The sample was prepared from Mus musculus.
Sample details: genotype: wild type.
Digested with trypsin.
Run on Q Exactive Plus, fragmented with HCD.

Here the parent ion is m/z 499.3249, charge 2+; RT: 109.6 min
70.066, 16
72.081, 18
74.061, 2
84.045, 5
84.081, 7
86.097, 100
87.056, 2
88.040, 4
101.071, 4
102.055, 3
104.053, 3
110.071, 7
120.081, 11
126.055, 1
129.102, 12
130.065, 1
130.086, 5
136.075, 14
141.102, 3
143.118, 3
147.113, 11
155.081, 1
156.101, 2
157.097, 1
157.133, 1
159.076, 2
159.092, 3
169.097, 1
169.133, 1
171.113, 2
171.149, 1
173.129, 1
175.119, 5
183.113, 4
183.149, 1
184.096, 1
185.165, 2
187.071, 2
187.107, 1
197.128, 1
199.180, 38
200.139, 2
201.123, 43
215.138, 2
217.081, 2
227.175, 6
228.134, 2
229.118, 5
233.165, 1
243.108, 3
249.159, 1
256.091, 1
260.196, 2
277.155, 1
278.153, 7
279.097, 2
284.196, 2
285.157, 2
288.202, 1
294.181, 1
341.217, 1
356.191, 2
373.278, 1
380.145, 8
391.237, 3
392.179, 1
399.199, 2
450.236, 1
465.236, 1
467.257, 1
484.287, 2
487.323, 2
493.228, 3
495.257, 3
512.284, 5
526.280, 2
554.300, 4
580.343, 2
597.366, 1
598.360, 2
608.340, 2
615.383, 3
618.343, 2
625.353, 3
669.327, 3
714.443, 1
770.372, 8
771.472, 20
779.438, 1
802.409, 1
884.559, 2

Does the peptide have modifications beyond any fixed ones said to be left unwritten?
No, none to report.

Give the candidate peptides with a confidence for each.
{"LIGVQNLLK": 0.99}

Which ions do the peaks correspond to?
Imm-V 72.081, Imm-Q-NH3 84.045, Imm-K-NH3 84.081, Imm-L/I 86.097, Imm-N 87.056, Imm-Q 101.071, y1-H2O 129.102, y1-NH3 130.086, internal IG-CO 143.118, y1 147.113, internal GV 157.097, internal IG 171.113, a2 199.180, internal VQ-CO 200.139, b2 227.175, internal VQ 228.134, internal QN 243.108, y2 260.196, b3 284.196, internal GVQ 285.157, internal NLL 341.217, internal QNL 356.191, y3 373.278, internal GVQN 399.199, y4 487.323, y5-NH3 598.360, b6-NH3 608.340, y5 615.383, y6 714.443, y7 771.472, y8 884.559

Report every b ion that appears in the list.
b2 and b3.

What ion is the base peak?
That's Imm-L/I at m/z 86.097, in other words the immonium ion of leucine or isoleucine.

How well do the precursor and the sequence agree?
Referenced to the computed m/z of 499.3239, the error is +2.1 ppm.